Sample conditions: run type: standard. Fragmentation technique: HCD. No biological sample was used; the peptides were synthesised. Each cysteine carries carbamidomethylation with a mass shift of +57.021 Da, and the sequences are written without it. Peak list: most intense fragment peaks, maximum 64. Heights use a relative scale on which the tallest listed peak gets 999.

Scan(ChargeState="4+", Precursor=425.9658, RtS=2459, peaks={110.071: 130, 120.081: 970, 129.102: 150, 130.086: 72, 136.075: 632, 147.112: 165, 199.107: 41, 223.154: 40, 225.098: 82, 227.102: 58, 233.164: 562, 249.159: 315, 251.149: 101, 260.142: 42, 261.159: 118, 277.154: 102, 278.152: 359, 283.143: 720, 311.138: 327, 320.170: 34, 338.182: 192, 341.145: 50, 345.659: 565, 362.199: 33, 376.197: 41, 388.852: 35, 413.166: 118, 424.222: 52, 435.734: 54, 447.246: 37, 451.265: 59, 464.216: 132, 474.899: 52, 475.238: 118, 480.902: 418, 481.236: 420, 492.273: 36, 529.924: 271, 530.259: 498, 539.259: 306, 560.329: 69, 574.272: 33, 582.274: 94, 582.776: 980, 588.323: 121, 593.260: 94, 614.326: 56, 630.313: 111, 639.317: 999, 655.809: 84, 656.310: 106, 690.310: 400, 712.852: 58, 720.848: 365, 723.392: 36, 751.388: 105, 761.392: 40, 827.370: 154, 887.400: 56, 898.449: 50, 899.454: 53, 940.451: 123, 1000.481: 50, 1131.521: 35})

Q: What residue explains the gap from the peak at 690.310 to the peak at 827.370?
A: The distance between the peaks is 137.060, which fits the residue mass of histidine (H), 137.059.

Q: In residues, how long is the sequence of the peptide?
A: It has 14 residues.

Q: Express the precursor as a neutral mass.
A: (m/z − 1.00728) × 4 = 1699.834 Da.

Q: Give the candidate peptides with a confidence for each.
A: LFYLSHLHPEGEMK
Confidence in the match: confident, 99%

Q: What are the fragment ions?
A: [(639.317, "y11²⁺"), (582.776, "y10²⁺"), (120.081, "Imm-F"), (283.143, "int FY-CO"), (136.075, "Imm-Y"), (345.659, "y6²⁺"), (233.164, "a2"), (530.259, "y9-H2O²⁺"), (481.236, "y12³⁺ iso1"), (480.902, "y12³⁺"), (690.310, "y6"), (720.848, "y12²⁺"), (278.152, "y2"), (311.138, "int FY"), (249.159, "int YL-CO"), (539.259, "y9²⁺"), (529.924, "y13³⁺"), (338.182, "int LSH"), (147.112, "y1"), (827.370, "y7"), (129.102, "y1-H2O"), (464.216, "y4"), (110.071, "Imm-H"), (940.451, "y8"), (413.166, "int PEGE"), (261.159, "b2"), (475.238, "b12³⁺"), (630.313, "y11-H2O²⁺"), (277.154, "int YL"), (251.149, "int HL"), (593.260, "y5"), (225.098, "int SH"), (130.086, "y1-NH3"), (451.265, "int LSHL"), (227.102, "int PE"), (424.222, "b3"), (260.142, "y2-H2O"), (199.107, "int PE-CO"), (223.154, "int HL-CO"), (761.392, "b6"), (388.852, "y10³⁺"), (320.170, "int LSH-H2O")]

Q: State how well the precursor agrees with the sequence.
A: m/z calculated: 425.9671. Resulting error: -3.0 ppm.

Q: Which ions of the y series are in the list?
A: y1, y2, y4, y5, y6, y7, y8, y9, y10, y11, y12 and y13.

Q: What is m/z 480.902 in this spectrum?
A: m/z: 480.902 | Ion: y12³⁺ | Description: the last 12 residues (YLSHLHPEGEMK), charge 3+

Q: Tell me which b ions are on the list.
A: b2, b3, b6 and b12.